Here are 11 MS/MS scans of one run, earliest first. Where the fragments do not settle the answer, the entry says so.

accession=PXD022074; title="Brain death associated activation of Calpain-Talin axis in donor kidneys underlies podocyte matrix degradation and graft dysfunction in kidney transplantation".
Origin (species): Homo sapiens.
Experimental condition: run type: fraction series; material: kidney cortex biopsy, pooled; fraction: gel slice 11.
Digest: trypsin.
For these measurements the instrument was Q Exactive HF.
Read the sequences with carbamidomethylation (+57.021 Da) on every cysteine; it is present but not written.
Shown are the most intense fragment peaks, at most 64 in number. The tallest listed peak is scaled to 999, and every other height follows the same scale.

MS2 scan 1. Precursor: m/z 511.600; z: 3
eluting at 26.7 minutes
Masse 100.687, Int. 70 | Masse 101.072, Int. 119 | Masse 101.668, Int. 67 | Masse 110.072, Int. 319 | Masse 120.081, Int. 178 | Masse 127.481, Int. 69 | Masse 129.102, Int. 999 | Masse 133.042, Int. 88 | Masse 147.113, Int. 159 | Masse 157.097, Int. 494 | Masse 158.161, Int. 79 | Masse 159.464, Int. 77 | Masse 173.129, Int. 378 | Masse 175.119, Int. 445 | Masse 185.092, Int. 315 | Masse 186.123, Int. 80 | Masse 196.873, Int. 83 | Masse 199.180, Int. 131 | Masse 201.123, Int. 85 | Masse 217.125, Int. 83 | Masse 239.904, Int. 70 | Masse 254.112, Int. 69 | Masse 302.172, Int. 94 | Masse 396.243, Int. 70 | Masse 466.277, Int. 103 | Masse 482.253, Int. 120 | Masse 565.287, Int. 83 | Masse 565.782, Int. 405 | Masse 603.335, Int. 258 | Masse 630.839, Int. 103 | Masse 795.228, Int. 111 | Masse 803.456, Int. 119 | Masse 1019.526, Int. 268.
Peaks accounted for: Imm-Q at 101.072, Imm-H at 110.072, a2 at 157.097, int. SL-CO at 173.129, y1 at 175.119, b2 at 185.092, int. SL at 201.123, b3-H2O at 254.112, y4++ at 302.172, y3 at 466.277, y12+++ at 482.253, y9-H2O++ at 565.287, y9-NH3++ at 565.782, y4 at 603.335, y10++ at 630.839, y6 at 803.456, y8 at 1019.526
Leading candidate: SPSLQSETVHYKR via the M+1 peak
Confidence: 99%
Intensity explained: 61%
Bonds covered: 8 of 12

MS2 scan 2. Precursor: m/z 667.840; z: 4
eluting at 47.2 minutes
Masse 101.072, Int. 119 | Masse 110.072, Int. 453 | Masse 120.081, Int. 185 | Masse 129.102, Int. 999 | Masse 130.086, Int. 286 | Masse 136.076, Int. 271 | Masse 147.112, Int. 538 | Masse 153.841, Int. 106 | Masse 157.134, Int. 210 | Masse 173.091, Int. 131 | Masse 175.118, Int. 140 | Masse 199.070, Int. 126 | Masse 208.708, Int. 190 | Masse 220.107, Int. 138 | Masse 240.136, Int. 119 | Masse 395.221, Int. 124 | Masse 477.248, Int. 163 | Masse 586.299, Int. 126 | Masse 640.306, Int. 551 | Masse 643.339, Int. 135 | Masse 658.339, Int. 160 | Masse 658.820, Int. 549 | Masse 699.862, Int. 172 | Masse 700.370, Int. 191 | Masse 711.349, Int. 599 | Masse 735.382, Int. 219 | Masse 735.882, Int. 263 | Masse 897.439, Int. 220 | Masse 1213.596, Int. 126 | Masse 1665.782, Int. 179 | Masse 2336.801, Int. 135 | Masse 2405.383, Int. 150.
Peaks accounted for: Imm-Q at 101.072, y1-H2O at 129.102, y1-NH3 at 130.086, Imm-Y at 136.076, y1 at 147.112, y4 at 477.248, b10++ at 586.299, y5 at 640.306, b12++ at 699.862, b12++ 13C at 700.370, y6 at 711.349, b13++ at 735.382, b13++ 13C at 735.882, y8 at 897.439
Leading candidate: ERDKVLTAEELNAAQTSVAYGCIK via the M+2 peak
Confidence: 65%
Also possible: ERDKVLTAEELNAAQ(+0.98)TSVAYGCIK via the M+1 peak, 20%

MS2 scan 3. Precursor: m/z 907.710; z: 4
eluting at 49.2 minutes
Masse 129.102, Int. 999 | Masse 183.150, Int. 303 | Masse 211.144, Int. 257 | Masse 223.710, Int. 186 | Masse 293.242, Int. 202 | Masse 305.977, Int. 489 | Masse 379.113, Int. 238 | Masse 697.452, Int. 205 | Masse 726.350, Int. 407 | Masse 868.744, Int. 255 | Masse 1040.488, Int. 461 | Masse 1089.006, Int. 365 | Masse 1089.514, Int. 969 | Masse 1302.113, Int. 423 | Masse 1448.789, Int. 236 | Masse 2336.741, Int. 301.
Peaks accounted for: y1-H2O at 129.102, y20+++ at 726.350, y19++ at 1040.488, y20++ at 1089.006, y20++ 13C at 1089.514, y24++ at 1302.113
Leading candidate: KIPIVSSLADPLDTPPDSKEGIVVESNHDSHMAK via the M+1 peak
Confidence: 55%
Also possible: other, 45%

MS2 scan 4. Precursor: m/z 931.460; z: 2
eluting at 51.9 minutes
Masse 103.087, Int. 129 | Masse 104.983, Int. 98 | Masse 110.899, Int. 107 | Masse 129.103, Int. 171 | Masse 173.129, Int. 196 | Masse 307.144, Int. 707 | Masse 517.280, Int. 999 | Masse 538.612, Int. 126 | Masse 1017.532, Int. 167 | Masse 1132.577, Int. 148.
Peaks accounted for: y1-H2O at 129.103, a2 at 173.129, y2 at 307.144, y4 at 517.280, y8 at 1017.532
Leading candidate: SLGSEEQIAKWDPLCK via the M+1 peak
Confidence: 55%
Also possible: other, 45%

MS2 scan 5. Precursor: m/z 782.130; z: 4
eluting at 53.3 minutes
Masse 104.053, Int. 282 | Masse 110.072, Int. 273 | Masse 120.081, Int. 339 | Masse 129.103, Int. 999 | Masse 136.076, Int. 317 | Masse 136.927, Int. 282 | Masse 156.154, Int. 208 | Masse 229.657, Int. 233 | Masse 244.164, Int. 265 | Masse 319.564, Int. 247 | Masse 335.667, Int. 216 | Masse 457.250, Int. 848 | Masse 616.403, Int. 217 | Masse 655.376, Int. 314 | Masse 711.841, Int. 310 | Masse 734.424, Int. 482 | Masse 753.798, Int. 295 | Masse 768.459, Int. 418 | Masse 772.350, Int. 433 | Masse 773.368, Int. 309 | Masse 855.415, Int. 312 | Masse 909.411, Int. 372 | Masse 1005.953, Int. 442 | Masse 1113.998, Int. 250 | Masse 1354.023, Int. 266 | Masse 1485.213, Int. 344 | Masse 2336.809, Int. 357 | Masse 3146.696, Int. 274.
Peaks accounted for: Imm-M at 104.053, Imm-H at 110.072, y4 at 457.250, b6 at 655.376, y12++ at 711.841, b7 at 768.459, y7 at 772.350, y14++ at 855.415, y8 at 909.411, y17++ at 1005.953
Leading candidate: KGDILQIMSQDDATWWQAKHEADANPR via the M+1 peak
Confidence: 75%
Also possible: KGDILQIMSQ(+0.98)DDATWWQAKHEADANPR, 10%

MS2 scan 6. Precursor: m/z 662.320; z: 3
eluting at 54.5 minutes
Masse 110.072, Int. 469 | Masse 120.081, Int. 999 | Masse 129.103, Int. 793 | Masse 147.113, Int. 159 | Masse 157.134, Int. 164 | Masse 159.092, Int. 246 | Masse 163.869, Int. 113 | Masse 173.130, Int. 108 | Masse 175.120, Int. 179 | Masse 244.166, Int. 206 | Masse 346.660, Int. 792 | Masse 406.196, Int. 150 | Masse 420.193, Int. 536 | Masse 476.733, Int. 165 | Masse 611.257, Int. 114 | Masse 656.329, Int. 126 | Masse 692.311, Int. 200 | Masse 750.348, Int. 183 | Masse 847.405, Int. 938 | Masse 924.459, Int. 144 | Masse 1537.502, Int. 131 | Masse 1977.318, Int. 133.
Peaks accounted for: Imm-H at 110.072, Imm-F at 120.081, Imm-W at 159.092, y1 at 175.120, b6++ at 346.660, b7++ at 420.193, b8++ at 476.733, b6 at 692.311, y7 at 750.348, y8 at 847.405
Leading candidate: (+26.02)-RDEAGHFLWPGFGENAR
Confidence: 30%
Also possible: other, 70%

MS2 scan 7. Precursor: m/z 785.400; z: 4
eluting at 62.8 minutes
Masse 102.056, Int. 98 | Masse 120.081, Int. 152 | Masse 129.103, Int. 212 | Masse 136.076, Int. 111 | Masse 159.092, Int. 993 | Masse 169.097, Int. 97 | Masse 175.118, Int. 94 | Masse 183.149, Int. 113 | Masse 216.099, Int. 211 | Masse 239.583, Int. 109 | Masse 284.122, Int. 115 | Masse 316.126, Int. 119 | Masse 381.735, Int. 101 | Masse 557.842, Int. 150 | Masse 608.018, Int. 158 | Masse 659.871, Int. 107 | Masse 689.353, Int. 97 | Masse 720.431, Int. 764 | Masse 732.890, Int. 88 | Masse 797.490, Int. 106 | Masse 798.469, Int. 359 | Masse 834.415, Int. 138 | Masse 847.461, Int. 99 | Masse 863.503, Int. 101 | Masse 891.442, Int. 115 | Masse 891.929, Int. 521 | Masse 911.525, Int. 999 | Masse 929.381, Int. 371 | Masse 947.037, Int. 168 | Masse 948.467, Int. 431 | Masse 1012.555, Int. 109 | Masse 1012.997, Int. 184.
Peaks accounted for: Imm-E at 102.056, Imm-F at 120.081, y1-H2O at 129.103, Imm-W at 159.092, int. PA at 169.097, int. DPA at 284.122, int. WE at 316.126, y10++ at 557.842, y17+++ at 608.018, y13++ at 720.431, y15++ at 798.469, y17++ at 911.525, b8 at 929.381, y18++ at 947.037
Leading candidate: QCPIM(+15.99)DPAWEAPEGVPIDAIIFGGRRPK via the M+2 peak
Confidence: 45%
Also possible: QCPIMDPAW(+15.99)EAPEGVPIDAIIFGGRRPK via the M+2 peak, 10%; other, 45%

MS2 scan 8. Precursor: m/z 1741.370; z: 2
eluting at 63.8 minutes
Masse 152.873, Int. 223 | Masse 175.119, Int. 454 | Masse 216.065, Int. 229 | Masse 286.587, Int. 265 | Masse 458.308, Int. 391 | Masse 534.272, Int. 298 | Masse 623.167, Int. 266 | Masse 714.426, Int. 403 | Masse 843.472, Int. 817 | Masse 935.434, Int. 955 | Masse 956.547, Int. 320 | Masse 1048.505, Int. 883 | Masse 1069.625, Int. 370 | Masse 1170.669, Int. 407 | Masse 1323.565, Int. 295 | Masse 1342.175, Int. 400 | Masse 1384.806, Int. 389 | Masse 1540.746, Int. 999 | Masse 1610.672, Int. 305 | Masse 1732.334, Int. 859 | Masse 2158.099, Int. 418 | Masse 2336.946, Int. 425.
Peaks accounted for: y1 at 175.119, y4 at 458.308, y6 at 714.426, y7 at 843.472, b8 at 935.434, y8 at 956.547, b9 at 1048.505, y9 at 1069.625, y10 at 1170.669, b11 at 1323.565, y24++ at 1342.175, y12 at 1384.806, b28++ at 1540.746, b14 at 1610.672, parent-NH3++ at 1732.334, y20 at 2158.099
Leading candidate: LCQPEGIHICDGTEAENTATLTLLEQQGLIR via the M+1 peak
Confidence: 90%
Intensity explained: 84%
Bonds covered: 14 of 30

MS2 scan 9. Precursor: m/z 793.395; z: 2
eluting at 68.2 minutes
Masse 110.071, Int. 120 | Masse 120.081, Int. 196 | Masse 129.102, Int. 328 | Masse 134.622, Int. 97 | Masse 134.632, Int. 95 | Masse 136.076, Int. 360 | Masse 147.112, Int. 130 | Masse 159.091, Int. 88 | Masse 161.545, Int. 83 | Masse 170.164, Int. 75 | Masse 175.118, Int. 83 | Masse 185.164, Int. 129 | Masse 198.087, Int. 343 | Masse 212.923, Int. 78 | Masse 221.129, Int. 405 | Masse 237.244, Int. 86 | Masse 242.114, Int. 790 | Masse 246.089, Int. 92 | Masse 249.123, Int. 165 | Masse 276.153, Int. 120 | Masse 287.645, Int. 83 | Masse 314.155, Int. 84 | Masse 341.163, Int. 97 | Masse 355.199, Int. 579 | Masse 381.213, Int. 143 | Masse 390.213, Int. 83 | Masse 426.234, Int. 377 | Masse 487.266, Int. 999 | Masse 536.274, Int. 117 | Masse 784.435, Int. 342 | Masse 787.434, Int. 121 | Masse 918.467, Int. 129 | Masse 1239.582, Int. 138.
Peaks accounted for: y1-H2O at 129.102, y1 at 147.112, Imm-W at 159.091, b2 at 242.114, int. MN at 246.089, int. PGW at 341.163, b3 at 355.199, y3 at 390.213, b4 at 426.234, y4 at 487.266, y7 at 784.435
Leading candidate: (+26.02)-TNLAMMNPSLPGWK
Confidence: 90%
Intensity explained: 55%
Bonds covered: 7 of 13

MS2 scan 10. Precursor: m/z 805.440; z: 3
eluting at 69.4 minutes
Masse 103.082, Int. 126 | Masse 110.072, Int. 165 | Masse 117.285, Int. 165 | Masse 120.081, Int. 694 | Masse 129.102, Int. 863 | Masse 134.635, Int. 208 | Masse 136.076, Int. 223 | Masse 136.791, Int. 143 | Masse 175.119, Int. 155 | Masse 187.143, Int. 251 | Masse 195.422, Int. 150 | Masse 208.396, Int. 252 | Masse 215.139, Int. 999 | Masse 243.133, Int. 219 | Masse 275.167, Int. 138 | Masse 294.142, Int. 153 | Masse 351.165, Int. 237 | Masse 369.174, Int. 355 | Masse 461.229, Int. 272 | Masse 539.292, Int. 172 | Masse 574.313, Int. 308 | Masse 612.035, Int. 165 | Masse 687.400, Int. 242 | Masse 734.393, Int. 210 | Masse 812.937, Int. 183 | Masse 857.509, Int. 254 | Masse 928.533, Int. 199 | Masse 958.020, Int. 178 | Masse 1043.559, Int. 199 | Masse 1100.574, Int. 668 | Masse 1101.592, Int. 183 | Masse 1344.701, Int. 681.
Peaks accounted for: Imm-F at 120.081, y1-H2O at 129.102, a2 at 215.139, b2 at 243.133, y3 at 275.167, b4-H2O at 369.174, y5 at 461.229, b6-H2O at 539.292, y6 at 574.313, y7 at 687.400, y9 at 857.509, y10 at 928.533, y20++ at 958.020, y11 at 1043.559, y12 at 1100.574, y14 at 1344.701
Leading candidate: ELSGLGSALKNPFGN(+0.98)AGLLLGEAGK
Confidence: 90%
Intensity explained: 68%
Bonds covered: 11 of 24

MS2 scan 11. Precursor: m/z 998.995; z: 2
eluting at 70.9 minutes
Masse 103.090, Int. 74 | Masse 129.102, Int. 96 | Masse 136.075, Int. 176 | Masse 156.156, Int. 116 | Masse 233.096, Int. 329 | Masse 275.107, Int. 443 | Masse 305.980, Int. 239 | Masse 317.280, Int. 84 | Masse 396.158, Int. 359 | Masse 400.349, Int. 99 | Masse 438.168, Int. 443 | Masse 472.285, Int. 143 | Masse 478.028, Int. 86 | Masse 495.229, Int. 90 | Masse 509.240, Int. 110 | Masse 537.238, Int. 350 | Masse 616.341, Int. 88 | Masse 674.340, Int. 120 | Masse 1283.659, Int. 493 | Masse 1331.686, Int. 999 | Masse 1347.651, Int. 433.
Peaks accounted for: Imm-Y at 136.075, b2 at 275.107, b3 at 438.168, y4 at 472.285, a4 at 509.240, b4 at 537.238, y6 at 616.341, y13++ at 674.340
Leading candidate: (+42.01)-TMYVLPFSM(+15.99)GPVGSPLSR
Confidence: 35%
Also possible: other, 65%